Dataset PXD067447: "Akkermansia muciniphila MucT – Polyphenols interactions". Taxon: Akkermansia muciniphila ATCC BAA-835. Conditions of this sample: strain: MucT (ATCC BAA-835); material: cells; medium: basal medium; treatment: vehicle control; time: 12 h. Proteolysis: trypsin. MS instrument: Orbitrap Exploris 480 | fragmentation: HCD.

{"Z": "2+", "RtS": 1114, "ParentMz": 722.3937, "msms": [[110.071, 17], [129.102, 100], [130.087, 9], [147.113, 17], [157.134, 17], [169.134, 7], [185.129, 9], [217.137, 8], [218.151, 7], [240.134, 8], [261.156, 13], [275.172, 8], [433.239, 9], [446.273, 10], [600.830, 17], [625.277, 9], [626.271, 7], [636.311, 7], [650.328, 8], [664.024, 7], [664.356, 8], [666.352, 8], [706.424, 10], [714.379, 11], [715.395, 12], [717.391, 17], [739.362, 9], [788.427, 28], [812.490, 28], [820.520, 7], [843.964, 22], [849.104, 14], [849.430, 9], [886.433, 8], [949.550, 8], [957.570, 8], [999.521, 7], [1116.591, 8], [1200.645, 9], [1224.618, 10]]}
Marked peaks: H immonium 110.07; y1-18 129.10; y1-17 130.09; y1 147.11; a2 217.14; y2 261.16; y4 446.27; b5 625.28; y6 706.42
Best hit: LMNEHIFIGKNK
Confidence: 90%
Other candidates: -
PTMs: none; Elemental formula: C65H106N18O17S; Calculated mass: 1442.7704 Da; Bonds covered: 5 of 11; Protein: Alpha/beta hydrolase (Amuc_0194, B2UM89)